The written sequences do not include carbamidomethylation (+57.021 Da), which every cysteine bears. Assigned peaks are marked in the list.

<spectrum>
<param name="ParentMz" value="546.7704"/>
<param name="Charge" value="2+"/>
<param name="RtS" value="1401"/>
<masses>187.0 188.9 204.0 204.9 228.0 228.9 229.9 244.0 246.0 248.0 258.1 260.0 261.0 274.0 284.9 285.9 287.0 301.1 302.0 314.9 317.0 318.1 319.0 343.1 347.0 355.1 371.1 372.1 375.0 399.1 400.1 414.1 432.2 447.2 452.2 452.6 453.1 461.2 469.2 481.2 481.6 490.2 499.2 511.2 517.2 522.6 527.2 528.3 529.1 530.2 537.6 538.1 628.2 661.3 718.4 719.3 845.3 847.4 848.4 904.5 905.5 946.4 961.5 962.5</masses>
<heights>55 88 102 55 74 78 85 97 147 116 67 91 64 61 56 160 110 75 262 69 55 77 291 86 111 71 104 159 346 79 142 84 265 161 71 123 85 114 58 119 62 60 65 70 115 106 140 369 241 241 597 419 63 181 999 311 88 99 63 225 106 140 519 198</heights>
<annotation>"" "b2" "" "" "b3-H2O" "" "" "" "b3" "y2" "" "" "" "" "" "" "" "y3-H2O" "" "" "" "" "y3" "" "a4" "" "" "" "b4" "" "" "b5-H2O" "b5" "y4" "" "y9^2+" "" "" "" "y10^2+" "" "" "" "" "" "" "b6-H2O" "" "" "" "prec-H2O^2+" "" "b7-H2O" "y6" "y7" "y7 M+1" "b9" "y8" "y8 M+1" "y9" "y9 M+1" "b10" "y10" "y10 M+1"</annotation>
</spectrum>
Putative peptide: MGGEGLTQATK
Confidence: high
Other candidates: none close
Modified residues: none
Molecular formula: C44H77N13O17S
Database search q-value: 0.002
Observed mass: 1091.526 Da
Order not shown by the fragments: L6-T7

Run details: Organism of origin: Rhizobium cf. leguminosarum. Recorded for this sample: material: whole cell lysate; treatment: sulfoquinovose. For digestion, trypsin was used. Instrument: LTQ Orbitrap Elite; fragmentation: CID. Low-resolution MS/MS; allow 0.5 m/z on fragment masses.